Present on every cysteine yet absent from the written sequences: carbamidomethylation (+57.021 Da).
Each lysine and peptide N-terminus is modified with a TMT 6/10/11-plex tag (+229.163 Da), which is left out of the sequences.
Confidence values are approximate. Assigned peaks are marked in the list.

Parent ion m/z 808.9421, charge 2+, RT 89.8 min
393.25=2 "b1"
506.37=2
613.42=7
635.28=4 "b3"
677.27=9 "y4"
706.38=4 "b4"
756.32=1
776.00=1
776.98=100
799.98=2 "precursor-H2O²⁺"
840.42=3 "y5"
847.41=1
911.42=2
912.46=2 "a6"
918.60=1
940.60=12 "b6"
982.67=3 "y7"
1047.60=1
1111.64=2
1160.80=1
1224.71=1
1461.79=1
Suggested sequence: YLEAAYPGM(ox)K (confident, 99%)
PTMs: oxidation on M9
Formula: C69[13C]8H119N13[15N]2O20S
Monoisotopic mass: 1615.8686 Da
Mass error: +0.7 ppm
Backbone bonds with an ion: 5 of 9
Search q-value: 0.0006
Species: Paratrimastix pyriformis

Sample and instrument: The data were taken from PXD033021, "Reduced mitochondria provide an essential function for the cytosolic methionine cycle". Species sampled: Paratrimastix pyriformis. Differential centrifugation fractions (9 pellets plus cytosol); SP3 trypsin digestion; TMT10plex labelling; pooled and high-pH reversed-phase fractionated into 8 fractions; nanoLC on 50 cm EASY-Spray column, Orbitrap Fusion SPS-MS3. Recorded for this sample: material: cells; tmt channels: differential centrifugation subcellular fractions (LOPIT). The proteins had been digested by trypsin. Mass spectrometer Orbitrap Fusion, fragmentation CID. Fragment m/z values are accurate only to about 0.5.